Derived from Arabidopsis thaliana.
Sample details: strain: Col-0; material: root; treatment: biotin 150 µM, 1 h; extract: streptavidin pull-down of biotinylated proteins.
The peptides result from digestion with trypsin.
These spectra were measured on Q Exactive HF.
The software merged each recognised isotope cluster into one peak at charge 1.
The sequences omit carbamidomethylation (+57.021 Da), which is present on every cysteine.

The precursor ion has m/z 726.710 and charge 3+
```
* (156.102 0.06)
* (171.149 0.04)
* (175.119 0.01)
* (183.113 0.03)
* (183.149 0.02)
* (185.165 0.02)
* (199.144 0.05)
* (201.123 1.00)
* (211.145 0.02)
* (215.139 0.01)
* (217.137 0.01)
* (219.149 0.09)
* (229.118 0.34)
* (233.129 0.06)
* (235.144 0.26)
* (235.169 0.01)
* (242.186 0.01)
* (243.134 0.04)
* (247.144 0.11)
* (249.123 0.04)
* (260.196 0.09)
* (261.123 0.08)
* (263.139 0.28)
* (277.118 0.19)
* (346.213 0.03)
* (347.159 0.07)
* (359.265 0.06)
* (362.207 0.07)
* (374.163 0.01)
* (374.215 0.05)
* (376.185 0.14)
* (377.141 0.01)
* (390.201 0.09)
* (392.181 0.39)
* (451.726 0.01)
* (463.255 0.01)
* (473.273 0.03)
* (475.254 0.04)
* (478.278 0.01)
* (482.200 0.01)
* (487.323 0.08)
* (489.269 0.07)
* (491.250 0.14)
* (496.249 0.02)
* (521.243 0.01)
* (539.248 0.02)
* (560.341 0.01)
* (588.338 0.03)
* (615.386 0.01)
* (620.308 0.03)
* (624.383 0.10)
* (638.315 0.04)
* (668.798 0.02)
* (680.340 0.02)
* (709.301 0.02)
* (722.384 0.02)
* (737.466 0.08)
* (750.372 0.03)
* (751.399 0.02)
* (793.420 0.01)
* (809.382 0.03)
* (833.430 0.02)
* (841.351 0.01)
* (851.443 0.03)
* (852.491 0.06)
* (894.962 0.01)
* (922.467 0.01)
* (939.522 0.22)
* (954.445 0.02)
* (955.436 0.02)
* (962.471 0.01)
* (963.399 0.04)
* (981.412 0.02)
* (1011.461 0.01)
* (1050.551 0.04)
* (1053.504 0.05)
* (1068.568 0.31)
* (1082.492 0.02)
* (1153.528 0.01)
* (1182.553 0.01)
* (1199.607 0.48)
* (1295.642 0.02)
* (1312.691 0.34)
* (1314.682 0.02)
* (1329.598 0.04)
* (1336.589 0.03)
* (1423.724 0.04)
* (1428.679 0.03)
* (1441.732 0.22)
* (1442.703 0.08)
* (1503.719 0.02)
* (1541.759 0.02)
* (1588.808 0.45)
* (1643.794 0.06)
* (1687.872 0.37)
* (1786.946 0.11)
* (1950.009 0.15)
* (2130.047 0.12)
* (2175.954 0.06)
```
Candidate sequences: {"DIYVVFELMESDLHQVIK": "99%"}
Modifications: none
Formula: C100H156N22O30S
Calculated mass: 2177.1078 Da
Bonds covered: 15 of 17
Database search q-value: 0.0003
Order taken from the database: D1-I2, I17-K18
Marked peaks:
m/z 171.149: internal-VV-CO
m/z 199.144: internal-VV
m/z 201.123: a2
m/z 215.139: internal-EL-CO
m/z 219.149: internal-VF-CO
m/z 229.118: b2
m/z 235.144: internal-YV-CO
m/z 242.186: y2-H2O
m/z 243.134: internal-EL
m/z 247.144: internal-VF
m/z 249.123: internal-FE-CO
m/z 260.196: y2
m/z 263.139: internal-YV
m/z 277.118: internal-FE
m/z 346.213: internal-VVF
m/z 359.265: y3
m/z 362.207: internal-YVV
m/z 376.185: internal-VFE
m/z 390.201: internal-FEL
m/z 392.181: b3
m/z 463.255: a4
m/z 475.254: internal-VVFE
m/z 478.278: internal-LHQV
m/z 487.323: y4
m/z 489.269: internal-VFEL
m/z 491.250: b4
m/z 521.243: internal-FELM
m/z 624.383: y5
m/z 737.466: y6
m/z 852.491: y7
m/z 939.522: y8
m/z 1050.551: y9-H2O
m/z 1068.568: y9
m/z 1199.607: y10
m/z 1312.691: y11
m/z 1423.724: y12-H2O
m/z 1441.732: y12
m/z 1588.808: y13
m/z 1687.872: y14
m/z 1786.946: y15
m/z 1950.009: y16